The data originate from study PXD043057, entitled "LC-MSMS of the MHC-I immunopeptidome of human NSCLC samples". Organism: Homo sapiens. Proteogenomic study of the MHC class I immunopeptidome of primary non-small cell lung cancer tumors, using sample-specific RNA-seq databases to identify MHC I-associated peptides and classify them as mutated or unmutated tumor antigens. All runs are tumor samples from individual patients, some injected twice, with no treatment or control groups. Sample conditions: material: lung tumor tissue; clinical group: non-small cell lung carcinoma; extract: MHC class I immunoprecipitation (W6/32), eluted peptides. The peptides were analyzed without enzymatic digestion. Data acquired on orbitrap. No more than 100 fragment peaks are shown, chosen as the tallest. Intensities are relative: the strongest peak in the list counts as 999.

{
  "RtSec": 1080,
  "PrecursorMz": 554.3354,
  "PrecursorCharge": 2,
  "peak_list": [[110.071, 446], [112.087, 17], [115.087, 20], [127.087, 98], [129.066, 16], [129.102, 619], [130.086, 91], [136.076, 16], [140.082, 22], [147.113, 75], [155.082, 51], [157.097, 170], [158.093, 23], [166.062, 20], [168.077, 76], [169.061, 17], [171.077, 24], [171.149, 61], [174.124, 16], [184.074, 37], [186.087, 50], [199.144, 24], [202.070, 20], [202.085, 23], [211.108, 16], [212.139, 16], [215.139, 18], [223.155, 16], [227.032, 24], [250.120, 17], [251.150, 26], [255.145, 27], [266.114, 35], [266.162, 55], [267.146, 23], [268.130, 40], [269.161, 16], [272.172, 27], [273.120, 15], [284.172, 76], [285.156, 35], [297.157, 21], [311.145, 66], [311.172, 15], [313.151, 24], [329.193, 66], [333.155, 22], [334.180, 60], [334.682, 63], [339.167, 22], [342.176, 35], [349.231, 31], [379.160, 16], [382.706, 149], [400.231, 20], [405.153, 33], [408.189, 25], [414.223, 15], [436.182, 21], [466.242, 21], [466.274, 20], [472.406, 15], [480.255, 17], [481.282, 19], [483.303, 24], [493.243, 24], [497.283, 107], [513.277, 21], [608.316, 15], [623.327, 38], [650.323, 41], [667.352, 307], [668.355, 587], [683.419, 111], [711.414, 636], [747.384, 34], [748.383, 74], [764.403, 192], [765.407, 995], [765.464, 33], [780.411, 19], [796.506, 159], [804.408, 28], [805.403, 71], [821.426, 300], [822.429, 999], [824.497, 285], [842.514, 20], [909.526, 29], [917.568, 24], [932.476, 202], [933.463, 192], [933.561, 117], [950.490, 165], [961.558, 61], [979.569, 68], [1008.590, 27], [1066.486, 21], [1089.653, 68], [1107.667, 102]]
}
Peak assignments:
711.414 → b6+
129.102 → y1-H2O+
110.071 → imm H
824.497 → b7+
796.506 → a7+
933.561 → a8+
683.419 → a6+
1107.667 → precursor+
130.086 → y1-NH3+
284.172 → y2+
147.113 → y1+
171.149 → a2+
961.558 → b8+
266.162 → y2-H2O+
909.526 → y7+
1008.590 → y8+
199.144 → b2+
483.303 → b4+
267.146 → y2-NH3+
466.274 → b4-NH3+
481.282 → b8++
112.087 → imm R-NH3
Candidates:
  VVQRVEIHK, 99%
Mods: none | Calculated monoisotopic mass: 1106.6560 Da | Explained intensity: 32% | Bonds covered: 6 of 8 | Species: Homo sapiens | Residues the ladder does not order: Q3-R4, V5-E6